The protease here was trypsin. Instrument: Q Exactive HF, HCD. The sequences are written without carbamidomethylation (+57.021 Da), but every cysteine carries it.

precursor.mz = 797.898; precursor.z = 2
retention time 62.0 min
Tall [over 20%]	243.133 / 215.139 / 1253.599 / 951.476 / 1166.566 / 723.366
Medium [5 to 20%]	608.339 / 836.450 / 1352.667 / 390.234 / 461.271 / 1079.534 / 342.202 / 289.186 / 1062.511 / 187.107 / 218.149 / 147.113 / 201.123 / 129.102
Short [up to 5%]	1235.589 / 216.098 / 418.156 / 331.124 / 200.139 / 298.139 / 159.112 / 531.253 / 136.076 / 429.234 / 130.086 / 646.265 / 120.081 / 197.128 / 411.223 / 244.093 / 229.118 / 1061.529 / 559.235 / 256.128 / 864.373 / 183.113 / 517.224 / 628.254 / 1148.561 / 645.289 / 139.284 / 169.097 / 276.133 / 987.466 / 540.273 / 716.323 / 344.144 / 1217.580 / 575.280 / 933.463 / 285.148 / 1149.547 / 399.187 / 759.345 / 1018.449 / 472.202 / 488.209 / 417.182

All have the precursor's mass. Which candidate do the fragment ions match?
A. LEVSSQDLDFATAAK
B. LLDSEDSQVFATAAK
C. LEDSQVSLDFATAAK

A; LEVSSQDLDFATAAK. Compare the matched b and y ions: 19 for A, 11 for B and 12 for C.

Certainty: 0.99
Annotation: y1 = 147.11, y2 = 218.15, y3 = 289.19, y4 = 390.23, y5 = 461.27, y6 = 608.34, y7 = 723.37, y8 = 836.45, y9 = 951.48, y10 = 1079.53, y10^2+ = 540.27, y11 = 1166.57, y12 = 1253.60, y13 = 1352.67, b2 = 243.13, b3 = 342.20, b4 = 429.23, b7 = 759.35, b9 = 987.47, y1-H2O = 129.10, y1-NH3 = 130.09, y2-H2O = 200.14, y2-NH3 = 201.12, y9-H2O = 933.46, y10-H2O = 1061.53, y10-NH3 = 1062.51, y11-H2O = 1148.56, y11-NH3 = 1149.55, y12-H2O = 1235.59, b4-H2O = 411.22, a2 = 215.14, int VS-CO = 159.11, int VS-H2O = 169.10, int VS = 187.11, int SQ = 216.10, int EV = 229.12, int QD = 244.09, int SQD = 331.12, int DLD = 344.14, int SSQD = 418.16, int QDLD = 472.20, F immonium = 120.08